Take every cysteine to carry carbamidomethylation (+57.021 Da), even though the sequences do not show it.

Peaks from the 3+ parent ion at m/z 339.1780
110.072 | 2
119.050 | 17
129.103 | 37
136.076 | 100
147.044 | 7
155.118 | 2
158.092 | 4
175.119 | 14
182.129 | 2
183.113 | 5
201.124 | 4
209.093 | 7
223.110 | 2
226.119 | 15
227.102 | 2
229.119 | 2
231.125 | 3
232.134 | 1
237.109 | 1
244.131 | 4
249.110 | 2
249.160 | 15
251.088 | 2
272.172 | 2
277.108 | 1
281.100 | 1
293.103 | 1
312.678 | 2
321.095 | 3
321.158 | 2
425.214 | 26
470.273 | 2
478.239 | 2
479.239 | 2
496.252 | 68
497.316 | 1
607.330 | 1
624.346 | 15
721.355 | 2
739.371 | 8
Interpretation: YLDKASYR (0.99)
Mods: none | Calculated mass: 1014.5134 Da | Matched intensity: 68% | Bond coverage: 5 of 7 | Protein match: Transketolase-like protein 2 (TKTL2, Q9H0I9) | Protein's organism: Homo sapiens | Residues the ladder does not order: Y1-L2, S6-Y7
Annotated peaks: immonium Y 136.076 | y_1-NH3 158.092 | y_1 175.119 | internal LD-CO 201.124 | internal LD 229.119 | internal DK 244.131 | a_2 249.160 | y_5^2 312.678 | y_2-NH3 321.158 | y_3 425.214 | y_4-H2O 478.239 | y_4 496.252 | y_5 624.346 | y_6 739.371

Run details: This sample is of Homo sapiens origin. Protease used: trypsin. Fragmentation was done with HCD.